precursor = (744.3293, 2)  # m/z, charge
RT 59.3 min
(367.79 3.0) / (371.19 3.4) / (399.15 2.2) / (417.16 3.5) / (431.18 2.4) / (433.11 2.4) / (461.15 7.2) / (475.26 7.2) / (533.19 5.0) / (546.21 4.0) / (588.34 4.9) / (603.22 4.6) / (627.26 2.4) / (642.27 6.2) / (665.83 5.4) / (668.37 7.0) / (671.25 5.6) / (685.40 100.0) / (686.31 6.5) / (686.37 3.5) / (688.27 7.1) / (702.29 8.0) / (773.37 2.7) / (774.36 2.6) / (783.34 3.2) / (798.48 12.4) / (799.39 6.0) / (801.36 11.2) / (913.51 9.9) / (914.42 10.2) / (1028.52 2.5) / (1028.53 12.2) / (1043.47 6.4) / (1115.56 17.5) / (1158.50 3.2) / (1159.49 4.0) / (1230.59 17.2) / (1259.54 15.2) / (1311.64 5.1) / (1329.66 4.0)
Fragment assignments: 686.31 -> y5, 799.39 -> y6, 914.42 -> y7, 1043.47 -> y8, 1158.50 -> y9, 1259.54 -> y10, 671.25 -> b6-18, 1159.49 -> y9 isotope
Rank 1: EVTDEDLNDYFK, 99%
PTMs: none
Formula: C65H94N14O26
Calculated mass: 1486.6464 Da
Matched intensity: 16%
Bonds covered: 6 of 11
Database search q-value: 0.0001
Precursor neutral mass: 1486.644 Da

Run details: Taxonomy: Bos taurus. Enzyme: trypsin. The instrument used was timsTOF.